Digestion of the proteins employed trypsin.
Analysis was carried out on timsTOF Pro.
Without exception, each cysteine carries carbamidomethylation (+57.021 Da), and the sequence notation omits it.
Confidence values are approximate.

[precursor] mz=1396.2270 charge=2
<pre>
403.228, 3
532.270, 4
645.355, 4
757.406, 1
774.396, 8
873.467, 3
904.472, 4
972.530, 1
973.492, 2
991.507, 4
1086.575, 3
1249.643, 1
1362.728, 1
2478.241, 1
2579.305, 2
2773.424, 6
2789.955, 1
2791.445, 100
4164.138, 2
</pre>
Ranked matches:
#1 VITLDTNFSPVNQLYNVVELEDIR (0.99)
Elemental formula: C125H199N31O41
Mass error: -1.6 ppm
Explained intensity: 94%
Cleavages seen: 14 of 23
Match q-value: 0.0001
Source protein: Alpha-2-macroglobulin-like (LOC118936592, A0A8C7WD40)
Position in protein: 146-169
Precursor neutral mass: 2790.439 Da
Order not fixed by the main ion series: V1-I2, L4-N7, P10-Q13, D22-R24
Assignments: 2791.445 (parent); 774.396 (y6); 532.270 (y4); 645.355 (y5); 991.507 (b9); 904.472 (b8); 873.467 (y7); 1086.575 (y9); 403.228 (y3); 2579.305 (y22); 973.492 (b9-H2O); 1249.643 (y10); 1362.728 (y11); 972.530 (y8); 2478.241 (y21); 757.406 (b7)